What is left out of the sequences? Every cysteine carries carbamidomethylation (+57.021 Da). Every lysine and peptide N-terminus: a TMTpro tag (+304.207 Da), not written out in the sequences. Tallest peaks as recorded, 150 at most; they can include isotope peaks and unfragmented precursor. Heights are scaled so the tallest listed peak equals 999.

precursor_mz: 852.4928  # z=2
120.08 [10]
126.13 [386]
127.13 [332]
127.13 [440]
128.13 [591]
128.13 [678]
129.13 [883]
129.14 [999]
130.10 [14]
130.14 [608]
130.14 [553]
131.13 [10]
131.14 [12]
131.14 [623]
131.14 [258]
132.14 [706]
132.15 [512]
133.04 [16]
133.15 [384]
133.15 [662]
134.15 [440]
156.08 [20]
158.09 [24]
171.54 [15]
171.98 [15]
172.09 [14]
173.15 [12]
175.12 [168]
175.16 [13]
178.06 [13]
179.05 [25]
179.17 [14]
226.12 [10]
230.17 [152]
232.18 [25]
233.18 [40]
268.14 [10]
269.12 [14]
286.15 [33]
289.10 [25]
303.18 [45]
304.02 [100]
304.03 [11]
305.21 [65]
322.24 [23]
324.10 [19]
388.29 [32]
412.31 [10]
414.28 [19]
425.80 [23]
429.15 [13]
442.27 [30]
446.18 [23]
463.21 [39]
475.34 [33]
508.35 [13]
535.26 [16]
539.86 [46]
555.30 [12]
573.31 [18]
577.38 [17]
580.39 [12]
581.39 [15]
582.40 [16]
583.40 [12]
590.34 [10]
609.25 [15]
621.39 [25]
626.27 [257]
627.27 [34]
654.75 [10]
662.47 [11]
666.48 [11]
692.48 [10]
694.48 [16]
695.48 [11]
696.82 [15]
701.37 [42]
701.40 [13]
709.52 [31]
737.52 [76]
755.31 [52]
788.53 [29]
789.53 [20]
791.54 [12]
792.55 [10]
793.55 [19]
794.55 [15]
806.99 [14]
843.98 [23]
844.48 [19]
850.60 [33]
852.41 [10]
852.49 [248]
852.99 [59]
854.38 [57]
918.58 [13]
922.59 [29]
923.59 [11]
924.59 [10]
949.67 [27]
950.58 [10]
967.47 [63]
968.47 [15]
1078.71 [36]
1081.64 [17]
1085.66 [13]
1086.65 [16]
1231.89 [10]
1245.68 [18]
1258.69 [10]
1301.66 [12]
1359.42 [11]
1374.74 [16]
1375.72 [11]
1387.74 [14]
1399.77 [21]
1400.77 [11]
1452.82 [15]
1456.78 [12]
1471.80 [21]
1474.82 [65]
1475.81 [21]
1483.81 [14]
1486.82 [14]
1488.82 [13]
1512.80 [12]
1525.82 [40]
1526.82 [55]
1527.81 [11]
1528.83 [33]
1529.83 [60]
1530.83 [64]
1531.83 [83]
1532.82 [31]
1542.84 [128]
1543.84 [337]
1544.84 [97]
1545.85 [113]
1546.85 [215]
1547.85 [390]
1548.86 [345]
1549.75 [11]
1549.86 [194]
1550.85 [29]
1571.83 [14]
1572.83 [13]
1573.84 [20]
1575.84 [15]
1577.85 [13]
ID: KLVEYCQR
Match probability: 99%
Other contenders: none close
Formula: C63[13C]14H128N16[15N]4O20S
Precursor mass error: +1.5 ppm
Intensity explained: 73%
Bond coverage: 7 of 7
Neutral mass: 1702.971 Da
Order not shown by the fragments: none
Peaks accounted for:
- 126.13: tag reporter
- 127.13: tag reporter
- 127.13: tag reporter
- 128.13: tag reporter
- 128.13: tag reporter
- 129.13: tag reporter
- 129.14: tag reporter
- 130.14: tag reporter
- 130.14: tag reporter
- 131.13: tag reporter
- 131.14: tag reporter
- 131.14: tag reporter
- 131.14: tag reporter
- 132.14: tag reporter
- 132.15: tag reporter
- 133.04: imm. C(cam)
- 133.15: tag reporter
- 133.15: tag reporter
- 134.15: tag reporter
- 158.09: y1-NH3
- 175.12: y1
- 286.15: y2-NH3
- 303.18: y2
- 305.21: cleaved tag
- 446.18: y3-NH3
- 463.21: y3
- 539.86: b4++
- 609.25: y4-NH3
- 621.39: b5++
- 626.27: y4
- 627.27: y4 isotope
- 701.40: b6++
- 709.52: a1
- 737.52: b1
- 755.31: y5
- 843.98: precursor-NH3++
- 844.48: precursor-NH3++ isotope
- 850.60: b2
- 852.49: precursor++
- 852.99: precursor++ isotope
- 854.38: y6
- 949.67: b3
- 967.47: y7
- 968.47: y7 isotope
- 1078.71: b4

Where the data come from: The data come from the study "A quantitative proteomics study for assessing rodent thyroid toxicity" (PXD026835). The sample was taken from Rattus norvegicus. Conditions of this sample: strain: Wistar (RjHan:WI), male; material: liver; fraction: 1. Enzyme: trypsin. Fragmentation by HCD; spectra measured on Q Exactive HF.